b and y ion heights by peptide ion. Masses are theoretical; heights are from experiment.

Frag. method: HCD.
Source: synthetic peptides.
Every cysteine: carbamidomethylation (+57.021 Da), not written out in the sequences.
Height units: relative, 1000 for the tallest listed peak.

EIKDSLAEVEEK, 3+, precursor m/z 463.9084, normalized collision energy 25
- 633.309 -> 1000 y(5)
- 704.346 -> 920 y(6)
- 504.266 -> 840 y(4)
- 352.677 -> 280 y(6)++
- 276.155 -> 250 y(2)
- 405.198 -> 250 y(3)
- 574.296 -> 160 y(10)++
- 573.288 -> 140 b(5)
- 686.372 -> 130 b(6)
- 147.113 -> 90 y(1)
- 252.637 -> 80 y(4)++
- 317.158 -> 40 y(5)++
- 757.409 -> 40 b(7)
- 243.134 -> 30 b(2)
- 886.452 -> 30 b(8)
- 379.208 -> 20 b(7)++
- 443.729 -> 20 b(8)++
- 486.256 -> 20 b(4)
- 630.838 -> 20 y(11)++
- 343.690 -> 10 b(6)++

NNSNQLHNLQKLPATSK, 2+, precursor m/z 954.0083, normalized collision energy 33
- 503.282 -> 1000 y(5)
- 335.193 -> 260 y(3)
- 616.366 -> 130 y(6)
- 229.093 -> 120 b(2)
- 922.413 -> 120 b(8)
- 1163.555 -> 110 b(10)
- 234.145 -> 100 y(2)
- 1236.706 -> 100 y(11)
- 808.370 -> 90 b(7)
- 1035.497 -> 90 b(9)
- 1099.647 -> 90 y(10)
- 558.227 -> 80 b(5)
- 744.461 -> 70 y(7)
- 1291.650 -> 70 b(11)
- 985.604 -> 60 y(9)
- 1404.734 -> 60 b(12)
- 147.113 -> 40 y(1)
- 406.230 -> 30 y(4)
- 671.311 -> 30 b(6)
- 702.871 -> 30 b(12)++
- 839.965 -> 20 y(15)++

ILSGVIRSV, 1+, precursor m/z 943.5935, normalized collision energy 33
- 470.297 -> 1000 b(5)
- 739.482 -> 870 b(7)
- 371.229 -> 330 b(4)
- 227.175 -> 310 b(2)
- 826.515 -> 270 b(8)
- 361.219 -> 200 y(3)
- 630.393 -> 170 y(6)
- 474.303 -> 160 y(4)
- 717.425 -> 120 y(7)
- 583.381 -> 110 b(6)
- 314.207 -> 60 b(3)
- 830.509 -> 50 y(8)
- 205.118 -> 40 y(2)
- 573.372 -> 40 y(5)

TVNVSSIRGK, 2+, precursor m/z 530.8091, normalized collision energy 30
- 860.495 -> 1000 y(8)
- 647.383 -> 900 y(6)
- 201.123 -> 380 b(2)
- 430.751 -> 380 y(8)++
- 315.166 -> 350 b(3)
- 746.452 -> 260 y(7)
- 560.352 -> 140 y(5)
- 480.285 -> 80 y(9)++
- 414.235 -> 70 b(4)
- 147.113 -> 40 y(1)
- 473.319 -> 40 y(4)
- 360.235 -> 30 y(3)
- 373.730 -> 20 y(7)++
- 501.267 -> 20 b(5)
- 857.484 -> 20 b(8)

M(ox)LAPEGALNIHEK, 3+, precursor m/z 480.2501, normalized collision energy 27
- 554.293 -> 1000 y(10)++
- 589.812 -> 540 y(11)++
- 640.341 -> 360 y(5)
- 261.127 -> 290 b(2)
- 332.164 -> 250 b(3)
- 881.484 -> 170 y(8)
- 686.318 -> 160 b(7)
- 753.425 -> 160 y(6)
- 413.214 -> 150 y(3)
- 377.216 -> 110 y(6)++
- 526.298 -> 110 y(4)
- 615.281 -> 100 b(6)
- 276.155 -> 70 y(2)
- 1010.527 -> 70 y(9)
- 441.246 -> 60 y(8)++
- 320.674 -> 50 y(5)++
- 147.113 -> 40 y(1)
- 412.735 -> 30 y(7)++
- 505.767 -> 30 y(9)++
- 824.462 -> 30 y(7)
- 429.217 -> 20 b(4)
- 582.298 -> 20 b(11)++
- 646.354 -> 20 y(12)++
- 263.653 -> 10 y(4)++
- 558.259 -> 10 b(5)
- 799.402 -> 10 b(8)
- 1107.579 -> 10 y(10)

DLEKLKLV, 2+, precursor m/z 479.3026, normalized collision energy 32
- 229.118 -> 1000 b(2)
- 599.340 -> 914 b(5)
- 729.487 -> 857 y(6)
- 118.086 -> 729 y(1)
- 420.763 -> 714 b(7)++
- 231.170 -> 686 y(2)
- 600.444 -> 671 y(5)
- 359.265 -> 471 y(3)
- 358.161 -> 400 b(3)
- 727.435 -> 400 b(6)
- 472.349 -> 343 y(4)
- 421.789 -> 300 y(7)++
- 840.519 -> 286 b(7)
- 486.256 -> 229 b(4)
- 365.247 -> 114 y(6)++
- 364.221 -> 43 b(6)++

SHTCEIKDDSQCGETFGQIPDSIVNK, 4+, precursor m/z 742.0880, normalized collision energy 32
- 772.420 -> 1000 y(7)
- 386.714 -> 370 y(7)++
- 225.098 -> 230 b(2)
- 728.303 -> 160 b(6)
- 874.846 -> 160 b(15)++
- 560.340 -> 130 y(5)
- 824.322 -> 130 b(14)++
- 261.156 -> 120 y(2)
- 675.367 -> 110 y(6)
- 1040.920 -> 110 b(18)++
- 360.224 -> 100 y(3)
- 615.219 -> 90 b(5)
- 885.504 -> 80 y(8)
- 147.113 -> 70 y(1)
- 731.290 -> 70 b(12)++
- 326.146 -> 50 b(3)
- 976.891 -> 50 b(17)++
- 948.380 -> 40 b(16)++
- 1301.543 -> 40 b(11)
- 583.567 -> 30 b(15)+++
- 651.275 -> 30 b(11)++
- 759.801 -> 30 b(13)++
- 971.425 -> 30 b(8)
- 1070.584 -> 30 y(10)
- 443.256 -> 20 y(8)++
- 486.177 -> 20 b(4)
- 587.246 -> 20 b(10)++
- 784.378 -> 20 y(21)+++
- 856.398 -> 20 b(7)
- 1086.452 -> 20 b(9)
- 1097.462 -> 20 b(19)++
- 1303.560 -> 20 b(23)++
- 651.596 -> 10 b(17)+++

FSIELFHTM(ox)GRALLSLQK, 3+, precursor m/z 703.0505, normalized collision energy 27
- 759.417 -> 1000 y(13)++
- 880.480 -> 920 y(15)++
- 685.882 -> 761 y(12)++
- 815.958 -> 636 y(14)++
- 937.022 -> 432 y(16)++
- 981.019 -> 420 b(17)++
- 147.113 -> 386 y(1)
- 235.108 -> 386 b(2)
- 617.353 -> 295 y(11)++
- 477.234 -> 227 b(4)
- 980.538 -> 227 y(17)++
- 860.448 -> 148 b(15)++
- 275.171 -> 91 y(2)
- 348.192 -> 91 b(3)
- 916.990 -> 91 b(16)++
- 816.932 -> 80 b(14)++
- 590.318 -> 68 b(5)
- 874.446 -> 68 b(7)
- 475.287 -> 57 y(4)
- 493.311 -> 57 y(9)++
- 566.829 -> 57 y(10)++
- 668.329 -> 45 b(11)++
- 388.255 -> 34 y(3)
- 737.387 -> 34 b(6)

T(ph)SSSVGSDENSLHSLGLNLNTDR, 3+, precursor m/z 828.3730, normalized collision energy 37
- 1102.585 -> 1000 y(10)
- 902.469 -> 830 y(8)
- 1239.644 -> 570 y(11)
- 1015.553 -> 510 y(9)
- 971.467 -> 460 y(18)++
- 175.119 -> 430 y(1)
- 732.363 -> 270 y(6)
- 620.326 -> 240 y(11)++
- 505.237 -> 170 y(4)
- 845.448 -> 140 y(7)
- 618.321 -> 110 y(5)
- 1064.517 -> 100 y(20)++
- 899.440 -> 90 y(16)++
- 933.399 -> 90 b(18)++
- 1021.001 -> 80 y(19)++
- 1352.728 -> 80 y(12)
- 269.053 -> 70 b(2)
- 942.956 -> 70 y(17)++
- 841.926 -> 60 y(15)++
- 391.194 -> 50 y(3)
- 1439.760 -> 50 y(13)
- 290.146 -> 40 y(2)
- 720.384 -> 40 y(13)++

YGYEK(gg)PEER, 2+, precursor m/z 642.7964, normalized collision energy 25
- 530.257 -> 1000 y(4)
- 532.754 -> 540 y(7)++
- 772.395 -> 440 y(5)
- 755.336 -> 410 b(5)
- 901.437 -> 380 y(6)
- 561.265 -> 240 y(8)++
- 175.119 -> 180 y(1)
- 513.198 -> 150 b(4)
- 1121.522 -> 140 y(8)
- 304.162 -> 120 y(2)
- 384.155 -> 120 b(3)
- 1064.501 -> 100 y(7)
- 221.092 -> 90 b(2)
- 981.431 -> 80 b(7)
- 451.222 -> 60 y(6)++
- 386.701 -> 50 y(5)++

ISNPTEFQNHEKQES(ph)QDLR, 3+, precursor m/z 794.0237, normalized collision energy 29
- 1033.452 -> 1000 y(16)++
- 288.203 -> 850 y(2)
- 1090.474 -> 400 y(17)++
- 1133.990 -> 320 y(18)++
- 201.123 -> 290 b(2)
- 869.881 -> 250 y(13)++
- 934.402 -> 190 y(14)++
- 175.119 -> 150 y(1)
- 315.166 -> 140 b(3)
- 531.289 -> 110 y(4)
- 698.287 -> 90 y(5)
- 642.309 -> 70 b(6)
- 732.317 -> 70 y(11)++